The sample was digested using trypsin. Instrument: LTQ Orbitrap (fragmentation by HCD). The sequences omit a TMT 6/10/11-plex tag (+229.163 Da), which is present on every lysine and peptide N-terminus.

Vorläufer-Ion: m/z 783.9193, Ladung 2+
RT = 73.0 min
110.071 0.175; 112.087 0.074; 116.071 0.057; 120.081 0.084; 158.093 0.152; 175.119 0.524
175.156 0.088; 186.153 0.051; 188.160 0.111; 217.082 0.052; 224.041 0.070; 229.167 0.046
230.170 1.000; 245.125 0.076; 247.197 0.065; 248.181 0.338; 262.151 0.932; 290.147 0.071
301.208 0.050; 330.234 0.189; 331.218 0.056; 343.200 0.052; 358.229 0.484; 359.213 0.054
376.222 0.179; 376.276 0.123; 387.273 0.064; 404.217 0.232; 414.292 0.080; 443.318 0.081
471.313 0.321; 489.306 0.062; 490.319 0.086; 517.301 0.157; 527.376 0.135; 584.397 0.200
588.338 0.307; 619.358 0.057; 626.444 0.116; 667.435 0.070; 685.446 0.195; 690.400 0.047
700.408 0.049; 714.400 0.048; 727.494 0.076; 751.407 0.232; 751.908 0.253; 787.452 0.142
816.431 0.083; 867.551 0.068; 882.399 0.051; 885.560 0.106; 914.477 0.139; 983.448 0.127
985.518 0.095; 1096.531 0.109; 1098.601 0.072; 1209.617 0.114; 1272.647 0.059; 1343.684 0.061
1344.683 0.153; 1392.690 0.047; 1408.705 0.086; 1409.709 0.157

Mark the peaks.
tag ion 230.17, y2 262.15, y1 175.12, b1 358.23, b2 471.31, b3 584.40, b4 685.45, a1 330.23, y1-NH3 158.09, y9 983.45, y11 1209.62, y10 1096.53, b6 885.56, a2 443.32, y2-NH3 245.13, R-NH3 immonium 112.09, b4-H2O 667.44, b6-H2O 867.55, y8 882.40

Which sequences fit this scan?
QLITVTMSSDSR
Reliability: near certain, 99%

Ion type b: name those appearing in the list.
b1, b2, b3, b4 and b6.

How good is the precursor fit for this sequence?
-2.9 ppm, based on a calculated m/z of 783.9216.